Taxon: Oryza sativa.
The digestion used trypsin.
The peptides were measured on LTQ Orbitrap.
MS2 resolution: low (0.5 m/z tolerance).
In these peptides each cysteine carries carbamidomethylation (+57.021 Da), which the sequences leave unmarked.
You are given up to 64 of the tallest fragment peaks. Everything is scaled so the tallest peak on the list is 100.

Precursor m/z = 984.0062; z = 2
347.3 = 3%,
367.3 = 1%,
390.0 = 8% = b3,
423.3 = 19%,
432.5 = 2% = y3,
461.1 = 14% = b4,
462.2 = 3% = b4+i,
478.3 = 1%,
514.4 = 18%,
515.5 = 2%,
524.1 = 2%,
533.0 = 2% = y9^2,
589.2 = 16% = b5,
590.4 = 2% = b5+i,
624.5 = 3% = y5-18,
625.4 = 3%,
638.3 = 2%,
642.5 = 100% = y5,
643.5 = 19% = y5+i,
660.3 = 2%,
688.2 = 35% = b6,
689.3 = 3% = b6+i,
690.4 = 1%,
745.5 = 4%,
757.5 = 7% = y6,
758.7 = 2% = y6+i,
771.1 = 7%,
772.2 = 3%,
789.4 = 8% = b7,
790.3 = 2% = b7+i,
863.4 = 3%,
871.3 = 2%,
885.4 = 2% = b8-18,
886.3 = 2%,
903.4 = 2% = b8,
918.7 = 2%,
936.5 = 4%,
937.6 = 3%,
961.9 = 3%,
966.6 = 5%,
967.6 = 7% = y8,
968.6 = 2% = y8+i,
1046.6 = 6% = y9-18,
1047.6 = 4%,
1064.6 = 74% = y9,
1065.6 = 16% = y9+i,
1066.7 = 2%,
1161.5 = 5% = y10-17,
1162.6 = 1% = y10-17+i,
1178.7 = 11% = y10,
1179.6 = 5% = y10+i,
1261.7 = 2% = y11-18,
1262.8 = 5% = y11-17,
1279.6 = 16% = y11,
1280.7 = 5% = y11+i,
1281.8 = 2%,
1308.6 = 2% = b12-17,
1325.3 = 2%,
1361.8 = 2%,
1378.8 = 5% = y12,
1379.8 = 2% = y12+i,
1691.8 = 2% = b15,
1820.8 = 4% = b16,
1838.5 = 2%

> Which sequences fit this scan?
* (pyro)-QMFAQVTNPPIDPIREK: very high

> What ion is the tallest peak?
The ion y5 gives the peak at m/z 642.5; it corresponds to the last 5 residues (PIREK), charge 1+.

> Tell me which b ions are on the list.
b3, b4, b5, b6, b7, b8, b15 and b16.